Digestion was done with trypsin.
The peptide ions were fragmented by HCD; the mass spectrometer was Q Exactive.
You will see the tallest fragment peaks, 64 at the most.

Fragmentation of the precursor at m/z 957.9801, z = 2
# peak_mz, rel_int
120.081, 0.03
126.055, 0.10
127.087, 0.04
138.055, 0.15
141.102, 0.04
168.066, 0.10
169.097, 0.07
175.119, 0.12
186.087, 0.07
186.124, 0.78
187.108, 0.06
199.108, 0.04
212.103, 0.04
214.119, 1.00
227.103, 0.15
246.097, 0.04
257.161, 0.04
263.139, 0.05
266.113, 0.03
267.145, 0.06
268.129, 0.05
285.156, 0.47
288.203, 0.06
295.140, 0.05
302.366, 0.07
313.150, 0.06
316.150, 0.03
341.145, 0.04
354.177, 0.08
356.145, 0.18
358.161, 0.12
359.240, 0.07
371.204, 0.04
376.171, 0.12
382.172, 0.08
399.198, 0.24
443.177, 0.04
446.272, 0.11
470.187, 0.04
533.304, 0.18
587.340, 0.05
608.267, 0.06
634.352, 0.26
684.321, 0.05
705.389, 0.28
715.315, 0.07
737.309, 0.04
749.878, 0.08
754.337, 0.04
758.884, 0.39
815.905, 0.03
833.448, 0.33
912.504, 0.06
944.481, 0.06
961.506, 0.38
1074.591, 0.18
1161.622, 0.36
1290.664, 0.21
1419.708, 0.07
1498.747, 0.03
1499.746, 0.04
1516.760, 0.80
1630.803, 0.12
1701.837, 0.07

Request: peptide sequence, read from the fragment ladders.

The uncharged mass of the precursor at m/z 957.9801 (2+) is 1913.946 Da.

y ions in order from the C-terminus, measured from water plus a proton (19.018):
y1 175.119: +156.101 = R
y2 288.203: +113.084 = L/I
y3 359.240: +71.037 = A
y4 446.272: +87.032 = S
y5 533.304: +87.032 = S
y6 634.352: +101.048 = T
y7 705.389: +71.037 = A
y8 833.448: +128.059 = Q
y9 961.506: +128.058 = Q
y10 1074.591: +113.085 = L/I
y11 1161.622: +87.031 = S
y12 1290.664: +129.042 = E
y13 1419.708: +129.044 = E
y14 1516.760: +97.052 = P
y15 1630.803: +114.043 = N
y16 1701.837: +71.034 = A
MH+ exceeds the last y ion by 213.12, corresponding to possibly G + R, or N + V (order not shown)

The b series goes from the N-terminus, and its starting value is a proton (1.007):
b2 214.119: +213.112 = possibly G + R, or N + V (order not shown)
b3 285.156: +71.037 = A
b4 399.198: +114.042 = N
b 754.337: +355.139 = a stretch that the mass alone does not identify

Reading, N- to C-terminus: [213.112]ANPEESLQQATSSALR (unresolved stretches are given as masses). L is written for L/I.

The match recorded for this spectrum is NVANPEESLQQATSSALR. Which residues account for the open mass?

The gap of 213.112 is NV, calculated 213.111.
The whole peptide comes to 1913.944 Da, against 1913.946 measured.

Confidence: 0.99
Fragment assignments: [(175.119, "y1"), (186.087, "int. AN"), (186.124, "a2"), (199.108, "int. PE-CO"), (212.103, "int. NP"), (214.119, "b2"), (227.103, "int. PE"), (257.161, "a3"), (267.145, "b3-H2O"), (268.129, "b3-NH3"), (285.156, "b3"), (288.203, "y2"), (341.145, "int. NPE"), (356.145, "int. PEE"), (359.240, "y3"), (371.204, "a4"), (382.172, "b4-NH3"), (399.198, "b4"), (443.177, "int. PEES"), (446.272, "y4"), (470.187, "int. NPEE"), (533.304, "y5"), (608.267, "b6-NH3"), (634.352, "y6"), (684.321, "int. PEESLQ"), (705.389, "y7"), (737.309, "b7-NH3"), (749.878, "y14-H2O^2+"), (754.337, "b7"), (758.884, "y14^2+"), (815.905, "y15^2+"), (833.448, "y8"), (944.481, "y9-NH3"), (961.506, "y9"), (1074.591, "y10"), (1161.622, "y11"), (1290.664, "y12"), (1419.708, "y13"), (1498.747, "y14-H2O"), (1499.746, "y14-NH3"), (1516.760, "y14"), (1630.803, "y15"), (1701.837, "y16")]